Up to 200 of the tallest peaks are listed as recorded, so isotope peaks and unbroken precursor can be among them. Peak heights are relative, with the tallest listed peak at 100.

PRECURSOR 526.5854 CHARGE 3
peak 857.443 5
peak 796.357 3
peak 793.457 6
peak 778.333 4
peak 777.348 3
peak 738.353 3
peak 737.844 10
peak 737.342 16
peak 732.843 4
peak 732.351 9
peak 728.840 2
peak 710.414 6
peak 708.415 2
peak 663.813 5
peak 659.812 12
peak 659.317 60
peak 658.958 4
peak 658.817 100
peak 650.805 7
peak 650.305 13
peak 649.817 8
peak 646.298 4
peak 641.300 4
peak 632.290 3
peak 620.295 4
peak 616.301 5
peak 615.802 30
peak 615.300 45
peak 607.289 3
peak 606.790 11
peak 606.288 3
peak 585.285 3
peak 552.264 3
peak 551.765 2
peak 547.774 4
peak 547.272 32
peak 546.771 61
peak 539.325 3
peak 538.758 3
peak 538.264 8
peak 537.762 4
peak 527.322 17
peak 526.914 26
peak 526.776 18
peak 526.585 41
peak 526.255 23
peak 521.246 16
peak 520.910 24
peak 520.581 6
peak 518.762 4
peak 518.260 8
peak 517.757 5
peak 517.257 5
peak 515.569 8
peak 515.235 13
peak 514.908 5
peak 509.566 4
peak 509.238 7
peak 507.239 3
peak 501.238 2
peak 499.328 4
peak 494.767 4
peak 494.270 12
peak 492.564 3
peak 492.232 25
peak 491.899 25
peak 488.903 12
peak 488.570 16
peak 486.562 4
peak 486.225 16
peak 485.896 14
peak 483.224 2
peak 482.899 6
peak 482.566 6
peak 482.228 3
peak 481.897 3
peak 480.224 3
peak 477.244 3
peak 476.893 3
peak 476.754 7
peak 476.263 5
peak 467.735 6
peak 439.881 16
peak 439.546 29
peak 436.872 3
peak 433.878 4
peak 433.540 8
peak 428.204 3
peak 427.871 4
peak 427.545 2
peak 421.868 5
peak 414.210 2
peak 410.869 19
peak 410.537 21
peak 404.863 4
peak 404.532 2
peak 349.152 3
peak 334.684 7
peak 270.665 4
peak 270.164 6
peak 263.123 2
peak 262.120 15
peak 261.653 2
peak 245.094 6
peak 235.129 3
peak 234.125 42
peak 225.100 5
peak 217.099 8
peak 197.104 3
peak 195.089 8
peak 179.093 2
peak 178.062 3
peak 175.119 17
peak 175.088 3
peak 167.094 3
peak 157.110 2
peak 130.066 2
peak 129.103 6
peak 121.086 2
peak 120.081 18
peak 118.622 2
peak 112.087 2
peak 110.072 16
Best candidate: NFSHGTHEEHARR
Assignment confidence: confident, 99%
Other possibilities: none
PTMs: none; Chemical formula: C65H96N26O21; Precursor mass error: +6.4 ppm; Matched intensity: 62%; Backbone bonds with an ion: 9 of 12; Observed mass: 1576.734 Da; Termini: one end was not made by the enzyme; Stretches of unproven order: H7-E8, H10-R12
Labelled peaks: 110.072: imm H | 112.087: imm R-NH3 | 120.081: imm F | 121.086: imm F iso1 | 157.110: y1-H2O | 167.094: HG-CO internal | 175.119: y1 | 195.089: HG internal | 197.104: SH-CO internal | 225.100: SH internal | 234.125: a2 | 235.129: a2 iso1 | 245.094: b2-NH3 | 261.653: y4-NH3++ | 262.120: b2 | 263.123: b2 iso1 | 270.164: y4++ | 270.665: y4++ iso1 | 334.684: y5++ | 349.152: b3 | 410.537: y10+++ | 410.869: y10+++ iso1 | 439.546: y11+++ | 439.881: y11+++ iso1 | 467.735: y7++ | 488.570: y12+++ | 488.903: y12+++ iso1 | 518.260: y8++ | 518.762: y8++ iso1 | 520.581: precursor-H2O+++ | 520.910: precursor-NH3+++ | 521.246: precursor-NH3+++ iso1 | 526.585: precursor+++ | 537.762: y9-H2O++ | 546.771: y9++ | 547.272: y9++ iso1 | 547.774: y9++ iso2 | 606.790: y10-NH3++ | 607.289: y10-NH3++ iso1 | 615.300: y10++ | 615.802: y10++ iso1 | 616.301: y10++ iso2 | 649.817: y11-H2O++ | 650.305: y11-NH3++ | 650.805: y11-NH3++ iso1 | 658.817: y11++ | 659.317: y11++ iso1 | 732.351: y12++

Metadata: The sample was obtained from Desulfofundulus sp. TPOSR. Sample conditions: strain: TPOSR (DSM 110707); genome: GCF_011393055.1; material: cells; treatment: lactate (20 mM) as electron donor; time: mid-exponential phase. Proteolysis was carried out with trypsin. Fragmentation by HCD; spectra measured on Orbitrap Exploris 480.